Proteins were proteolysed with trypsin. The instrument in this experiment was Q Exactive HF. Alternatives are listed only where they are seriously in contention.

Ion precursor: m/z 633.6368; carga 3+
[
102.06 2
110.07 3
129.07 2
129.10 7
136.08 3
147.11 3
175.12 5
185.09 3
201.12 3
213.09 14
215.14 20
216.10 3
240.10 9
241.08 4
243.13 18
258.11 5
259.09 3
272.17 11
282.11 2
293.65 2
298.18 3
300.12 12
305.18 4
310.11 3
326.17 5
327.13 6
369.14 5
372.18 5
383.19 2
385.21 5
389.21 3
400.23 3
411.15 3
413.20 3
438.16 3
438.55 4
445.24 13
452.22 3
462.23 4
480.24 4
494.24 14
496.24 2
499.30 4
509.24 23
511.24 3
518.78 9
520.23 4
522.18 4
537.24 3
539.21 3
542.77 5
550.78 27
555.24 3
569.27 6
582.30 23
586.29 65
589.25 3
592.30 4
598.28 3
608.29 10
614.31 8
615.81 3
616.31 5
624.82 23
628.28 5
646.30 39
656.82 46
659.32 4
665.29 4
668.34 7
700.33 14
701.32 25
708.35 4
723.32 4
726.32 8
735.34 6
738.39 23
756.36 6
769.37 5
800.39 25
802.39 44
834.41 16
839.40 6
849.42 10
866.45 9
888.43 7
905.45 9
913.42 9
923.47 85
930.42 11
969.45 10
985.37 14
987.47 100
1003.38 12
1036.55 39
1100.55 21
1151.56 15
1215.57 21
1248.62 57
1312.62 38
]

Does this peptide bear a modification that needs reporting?
Yes (oxidation on M15).

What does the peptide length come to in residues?
18 residues long.

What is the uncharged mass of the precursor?
First m/z − 1.00728, then × 3: 1897.889 Da.

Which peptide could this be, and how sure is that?
IEEQSPDIGQGVHGM(ox)GTK [very strong]

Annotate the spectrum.
147.11 = y(1) +K, 305.18 = y(3) +GT, 452.22 = y(4) +M(ox), 509.24 = y(5) +G, 646.30 = y(6) +H, 802.39 = y(8) +GV, 987.47 = y(10) +GQ, 494.24 = y(10)^2+, 1100.55 = y(11) +I, 550.78 = y(11)^2+, 1215.57 = y(12) +D, 608.29 = y(12)^2+, 1312.62 = y(13) +P, 656.82 = y(13)^2+, 700.33 = y(14)^2+ +S, 243.13 = b(2) +IE, 372.18 = b(3) +E, 969.45 = b(9), 129.10 = y(1)-H2O, 445.24 = y(5)-CH4SO, 582.30 = y(6)-CH4SO, 628.28 = y(6)-H2O, 738.39 = y(8)-CH4SO, 866.45 = y(9)-CH4SO, 913.42 = y(9)-NH3, 923.47 = y(10)-CH4SO, 1036.55 = y(11)-CH4SO, 518.78 = y(11)-CH4SO^2+, 624.82 = y(13)-CH4SO^2+, 668.34 = y(14)-CH4SO^2+, 215.14 = a(2), 282.11 = internal SPD-H2O, 300.12 = internal SPD, 326.17 = internal PDI, 383.19 = internal PDIG, 413.20 = internal SPDI, 102.06 = imm. E, 110.07 = imm. H

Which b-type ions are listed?
b2, b3 and b9.